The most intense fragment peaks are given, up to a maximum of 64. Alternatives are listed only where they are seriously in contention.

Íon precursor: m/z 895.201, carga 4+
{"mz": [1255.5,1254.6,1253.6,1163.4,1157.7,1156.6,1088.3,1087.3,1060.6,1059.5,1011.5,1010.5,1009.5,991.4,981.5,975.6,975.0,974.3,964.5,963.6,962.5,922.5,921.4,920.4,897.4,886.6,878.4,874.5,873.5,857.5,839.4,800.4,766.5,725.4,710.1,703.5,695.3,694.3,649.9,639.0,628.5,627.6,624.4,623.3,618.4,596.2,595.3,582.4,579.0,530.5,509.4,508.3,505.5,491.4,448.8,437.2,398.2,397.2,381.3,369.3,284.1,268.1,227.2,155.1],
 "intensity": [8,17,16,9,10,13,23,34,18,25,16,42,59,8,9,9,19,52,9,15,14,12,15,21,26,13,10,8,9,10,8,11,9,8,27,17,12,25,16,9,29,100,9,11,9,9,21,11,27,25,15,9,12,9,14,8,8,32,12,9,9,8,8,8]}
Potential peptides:
* PSHSGEPFGLPGLEPEPGGPQAGEPPPPLAGDKPHK (fairly high)
Calculated monoisotopic mass: 3576.7637 Da; Intensity explained: 60%; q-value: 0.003; Neutral mass: 3576.775 Da
Peak assignments: y(2) (284.1) | y(3) (381.3) | b(9) 2+ (448.8) | b(10) 2+ (505.5) | y(4) (509.4) | y(10) 2+ (530.5) | y(11) 2+ (579.0) | b(12) 2+ (582.4) | b(6) (595.3) | b(6) iso1 (596.2) | y(12) 2+ (627.6) | b(13) 2+ (639.0) | y(20) 3+ (649.9) | b(14) 2+ (703.5) | y(22) 3+ (725.4) | b(8) (839.4) | b(9)-H2O (878.4) | y(18) 2+ (897.4) | y(9) (962.5) | y(20) 2+ (974.3) | a(10) (981.5) | b(10)-H2O (991.4) | b(10) (1009.5) | b(10) iso1 (1010.5) | y(10) (1059.5) | y(10) iso1 (1060.6) | y(22) 2+ (1087.3) | y(11) (1156.6) | y(11) iso1 (1157.7) | b(24) 2+ or b(12) (1163.4) | y(12) (1253.6)

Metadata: Experimental condition: run type: standard; material: synthetic tryptic peptide pool. Run on Orbitrap Fusion ETD, fragmented with HCD. MS2 resolution: low (0.5 m/z tolerance). Source: synthetic peptides.